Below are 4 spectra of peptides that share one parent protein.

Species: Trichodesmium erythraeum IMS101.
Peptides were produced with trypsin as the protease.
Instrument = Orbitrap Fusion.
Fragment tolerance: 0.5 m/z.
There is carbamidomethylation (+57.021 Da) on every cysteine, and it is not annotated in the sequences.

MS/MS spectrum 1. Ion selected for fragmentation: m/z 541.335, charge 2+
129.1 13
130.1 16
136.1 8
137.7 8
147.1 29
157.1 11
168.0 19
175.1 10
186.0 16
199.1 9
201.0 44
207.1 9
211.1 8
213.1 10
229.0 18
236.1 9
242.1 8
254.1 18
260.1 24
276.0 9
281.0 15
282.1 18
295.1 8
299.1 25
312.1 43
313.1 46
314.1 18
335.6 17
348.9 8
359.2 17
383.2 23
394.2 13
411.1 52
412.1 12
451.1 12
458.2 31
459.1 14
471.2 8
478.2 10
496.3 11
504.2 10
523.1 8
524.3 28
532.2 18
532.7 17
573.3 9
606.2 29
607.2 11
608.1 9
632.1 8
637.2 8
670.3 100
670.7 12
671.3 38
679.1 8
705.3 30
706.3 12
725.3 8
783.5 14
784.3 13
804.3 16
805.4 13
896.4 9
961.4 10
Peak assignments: y1 (147.1); b2-H2O (168.0); b2 (186.0); y2-H2O (242.1); y2 (260.1); b3-H2O (281.0); b3-NH3 (282.1); b3 (299.1); y6²⁺ (335.6); y3 (359.2); b4-H2O (394.2); y4 (458.2); precursor-H2O²⁺ (532.2); y5 (573.3); b6-H2O (606.2); y6 (670.3); b7-H2O (705.3); y7 (783.5); y8 (896.4)
Peptide matches:
* QGIIPDVVIK 99%

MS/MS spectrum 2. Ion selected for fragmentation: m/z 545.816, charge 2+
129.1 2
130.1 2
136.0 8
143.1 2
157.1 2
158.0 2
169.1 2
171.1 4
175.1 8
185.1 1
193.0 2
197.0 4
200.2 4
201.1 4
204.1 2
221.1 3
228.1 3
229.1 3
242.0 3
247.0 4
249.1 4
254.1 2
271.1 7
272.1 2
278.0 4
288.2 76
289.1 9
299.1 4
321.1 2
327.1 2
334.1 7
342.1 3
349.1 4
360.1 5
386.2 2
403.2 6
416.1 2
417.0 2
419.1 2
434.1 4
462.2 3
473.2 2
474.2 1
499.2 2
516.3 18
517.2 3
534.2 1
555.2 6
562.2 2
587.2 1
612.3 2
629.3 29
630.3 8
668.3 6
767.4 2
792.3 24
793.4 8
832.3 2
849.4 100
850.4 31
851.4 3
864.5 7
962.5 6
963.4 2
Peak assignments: b2 (129.1); immonium Y (136.0); y1-NH3 (158.0); y1 (175.1); b3 (242.0); y2 (288.2); b4 (299.1); y3 (403.2); b5 (462.2); y4-NH3 (499.2); y4 (516.3); y5 (629.3); y5 13C (630.3); y6 (792.3); y6 13C (793.4); y7-NH3 (832.3); y7 (849.4); y7 13C (850.4); y8 (962.5); y8 13C (963.4)
Peptide matches:
* GAIGYILDLR 99%

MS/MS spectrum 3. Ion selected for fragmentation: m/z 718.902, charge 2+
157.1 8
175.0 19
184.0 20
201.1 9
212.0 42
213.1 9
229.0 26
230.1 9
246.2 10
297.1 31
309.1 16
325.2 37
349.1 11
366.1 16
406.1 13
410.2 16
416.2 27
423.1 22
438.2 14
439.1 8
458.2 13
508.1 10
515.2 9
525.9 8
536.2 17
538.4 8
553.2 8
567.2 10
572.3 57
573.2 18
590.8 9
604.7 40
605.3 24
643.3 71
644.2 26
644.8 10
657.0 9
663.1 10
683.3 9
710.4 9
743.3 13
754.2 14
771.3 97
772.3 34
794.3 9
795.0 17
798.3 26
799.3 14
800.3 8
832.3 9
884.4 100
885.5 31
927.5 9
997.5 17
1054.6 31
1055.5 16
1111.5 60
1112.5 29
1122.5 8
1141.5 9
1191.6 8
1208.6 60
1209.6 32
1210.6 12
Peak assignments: y1-H2O (157.1); y1 (175.0); a2 (201.1); b2-NH3 (212.0); b2 (229.0); y2 (246.2); b3-NH3 (309.1); b4-NH3 (366.1); y4 (416.2); b5-NH3 (423.1); y5 (515.2); b6-NH3 (536.2); b6 (553.2); y6 (572.3); y6 13C (573.2); y13²⁺ (604.7); y7 (643.3); y7 13C (644.2); y8 (771.3); y8 13C (772.3); b8 (794.3); y9 (884.4); y9 13C (885.5); y10 (997.5); y11 (1054.6); y11 13C (1055.5); y12 (1111.5); y12 13C (1112.5); y13 (1208.6); y13 13C (1209.6)
Peptide matches:
* NNPGGLLQAGVGIAR 99%

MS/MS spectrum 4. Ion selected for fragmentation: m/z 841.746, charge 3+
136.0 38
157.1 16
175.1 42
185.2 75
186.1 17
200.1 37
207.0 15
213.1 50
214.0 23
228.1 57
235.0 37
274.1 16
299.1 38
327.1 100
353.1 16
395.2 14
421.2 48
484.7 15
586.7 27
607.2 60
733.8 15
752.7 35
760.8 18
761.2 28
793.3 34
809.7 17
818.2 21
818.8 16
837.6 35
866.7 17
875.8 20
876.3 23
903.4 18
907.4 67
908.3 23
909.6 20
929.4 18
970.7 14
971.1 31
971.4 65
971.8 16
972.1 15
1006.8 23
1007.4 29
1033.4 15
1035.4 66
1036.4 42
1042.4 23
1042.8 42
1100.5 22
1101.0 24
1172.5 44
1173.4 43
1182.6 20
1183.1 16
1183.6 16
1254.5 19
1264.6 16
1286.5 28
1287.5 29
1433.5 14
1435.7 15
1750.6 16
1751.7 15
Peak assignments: immonium Y (136.0); y1-H2O (157.1); y1 (175.1); a2 (185.2); b2 (213.1); y2 (274.1); a3 (299.1); b3 (327.1); y3 (421.2); y8²⁺ (586.7); y4 (607.2); y11²⁺ (761.2); y5 (793.3); y12²⁺ (818.2); y13²⁺ (876.3); y6 (907.4); y6 13C (908.3); y15²⁺ (1007.4); y16-H2O²⁺ (1033.4); y7 (1035.4); y7 13C (1036.4); y16²⁺ (1042.8); y8 (1172.5); y9 (1286.5); y10 (1433.5); y13 (1750.6); y13 13C (1751.7)
Peptide matches:
* IVNLAYVDDSFNHQNWWFVR 99%

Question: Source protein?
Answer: Carboxyl-terminal-processing protease (Tery_1138, Q116S4).

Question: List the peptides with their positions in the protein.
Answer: IVNLAYVDDSFNHQNWWFVR (43-62), GAIGYILDLR (244-253), NNPGGLLQAGVGIAR (254-268), QGIIPDVVIK (369-378).

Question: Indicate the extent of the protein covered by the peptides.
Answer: 13% of the protein: 55 of 412 residues.